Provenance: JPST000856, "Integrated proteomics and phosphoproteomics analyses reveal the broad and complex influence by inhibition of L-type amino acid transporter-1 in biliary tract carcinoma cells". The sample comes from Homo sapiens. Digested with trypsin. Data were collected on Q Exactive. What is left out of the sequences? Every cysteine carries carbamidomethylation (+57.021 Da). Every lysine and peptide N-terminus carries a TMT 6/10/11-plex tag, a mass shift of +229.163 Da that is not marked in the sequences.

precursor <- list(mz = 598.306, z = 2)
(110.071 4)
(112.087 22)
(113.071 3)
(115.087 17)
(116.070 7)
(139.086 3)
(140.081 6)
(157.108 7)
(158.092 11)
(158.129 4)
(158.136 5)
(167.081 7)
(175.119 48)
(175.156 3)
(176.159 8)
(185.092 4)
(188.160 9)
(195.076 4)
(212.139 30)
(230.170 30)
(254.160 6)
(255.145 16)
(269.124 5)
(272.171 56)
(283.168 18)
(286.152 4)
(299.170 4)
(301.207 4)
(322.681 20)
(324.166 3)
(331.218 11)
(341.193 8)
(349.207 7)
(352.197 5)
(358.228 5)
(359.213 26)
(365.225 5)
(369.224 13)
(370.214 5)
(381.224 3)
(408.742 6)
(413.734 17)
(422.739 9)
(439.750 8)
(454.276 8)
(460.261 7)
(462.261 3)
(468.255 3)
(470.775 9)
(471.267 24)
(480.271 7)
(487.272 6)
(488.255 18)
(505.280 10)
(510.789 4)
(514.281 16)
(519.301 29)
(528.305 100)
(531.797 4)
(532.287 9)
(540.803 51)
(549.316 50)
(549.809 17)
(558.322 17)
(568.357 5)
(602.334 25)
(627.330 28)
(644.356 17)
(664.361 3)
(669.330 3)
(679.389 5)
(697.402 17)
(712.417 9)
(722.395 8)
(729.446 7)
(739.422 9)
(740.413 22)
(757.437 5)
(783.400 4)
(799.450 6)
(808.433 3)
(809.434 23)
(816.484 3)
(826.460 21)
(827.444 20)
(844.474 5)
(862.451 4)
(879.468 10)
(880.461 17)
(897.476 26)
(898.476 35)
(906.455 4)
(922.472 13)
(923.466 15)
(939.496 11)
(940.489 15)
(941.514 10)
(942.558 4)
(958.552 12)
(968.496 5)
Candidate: EERLS(+79.97)PR [near certain, 99%]
Modified residues: phosphorylation on S5 | Chemical formula: C44[13C]4H84N14[15N]O18P | Intensity explained: 34% | Bond coverage: 6 of 6 | From protein: Phostensin (PPP1R18, Q6NYC8) | Position in protein: 141-147 | Taxon: Homo sapiens | Measured neutral mass: 1194.597 Da | Order taken from the database: none
Fragment matches:
272.171 → y2
549.316 → p-H3PO4++
175.119 → y1
230.170 → cleaved tag
627.330 → b3-NH3
359.213 → b1
740.413 → b4-NH3
112.087 → R-NH3 immonium
826.460 → b5-H3PO4
488.255 → b2
644.356 → b3
413.734 → b5-H3PO4++
255.145 → y2-NH3
158.092 → y1-NH3
331.218 → a1
739.422 → b4-H2O
341.193 → y3-H3PO4
454.276 → y4-H3PO4
157.108 → y1-H2O
729.446 → a4
460.261 → a2
254.160 → y2-H2O
757.437 → b4
462.261 → b6-H3PO4++